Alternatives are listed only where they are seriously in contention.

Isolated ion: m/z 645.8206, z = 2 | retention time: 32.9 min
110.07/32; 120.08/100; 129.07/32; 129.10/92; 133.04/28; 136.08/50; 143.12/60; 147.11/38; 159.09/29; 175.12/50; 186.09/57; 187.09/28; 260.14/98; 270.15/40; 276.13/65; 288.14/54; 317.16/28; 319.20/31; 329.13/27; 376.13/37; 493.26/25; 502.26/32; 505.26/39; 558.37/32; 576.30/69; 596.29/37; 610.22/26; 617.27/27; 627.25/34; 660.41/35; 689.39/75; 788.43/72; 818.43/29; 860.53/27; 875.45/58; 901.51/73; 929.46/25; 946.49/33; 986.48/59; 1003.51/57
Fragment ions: y1 147.11, y3 319.20, y5 505.26, y6 576.30, y7 689.39, y8 875.45, y9 1003.51, y9²⁺ 502.26, b2 288.14, y1-H2O 129.10, y9-NH3 986.48, y9-H2O²⁺ 493.26, a2 260.14, imm. W 159.09
Top hit: TWQE(+57.02)LAADTAK
Match confidence: fair
Precursor neutral mass: 1289.627 Da

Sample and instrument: Digested with trypsin. MS2 spectra: HCD, acquired on Orbitrap Fusion Lumos.